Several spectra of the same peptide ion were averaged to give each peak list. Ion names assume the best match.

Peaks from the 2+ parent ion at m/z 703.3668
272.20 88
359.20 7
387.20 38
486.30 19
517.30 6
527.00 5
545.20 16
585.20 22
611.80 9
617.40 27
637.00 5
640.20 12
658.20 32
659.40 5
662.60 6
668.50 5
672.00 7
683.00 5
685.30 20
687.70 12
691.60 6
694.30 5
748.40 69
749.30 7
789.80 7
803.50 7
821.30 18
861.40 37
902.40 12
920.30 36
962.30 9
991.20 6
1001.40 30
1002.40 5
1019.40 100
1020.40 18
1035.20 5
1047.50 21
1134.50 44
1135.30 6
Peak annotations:
- 272.20: y2
- 387.20: y3
- 486.30: y4
- 585.20: y5
- 748.40: y6
- 861.40: y7
- 1047.50: y8
- 617.40: y9++
- 359.20: b3
- 545.20: b4
- 658.20: b5
- 821.30: b6
- 920.30: b7
- 1019.40: b8
- 1134.50: b9
- 527.00: b4-H2O
- 640.20: b5-H2O
- 803.50: b6-H2O
- 902.40: b7-H2O
- 1001.40: b8-H2O
- 517.30: a4
- 694.30: precursor-H2O++
- 749.30: y6 13C
- 1002.40: b8-H2O 13C
- 1020.40: b8 13C
- 1135.30: b9 13C
Putative peptide: TAWWIYVVDPR
Estimated confidence: high, 99%
Modifications: none; Monoisotopic mass: 1404.7190 Da; Bond coverage: 8 of 10; Taxon: Schizosaccharomyces pombe; Order not shown by the fragments: T1-A2, P10-R11

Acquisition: Organism of origin: Schizosaccharomyces pombe. Fragmentation used: CID. Fragment masses are of low resolution, good to about 0.5 m/z.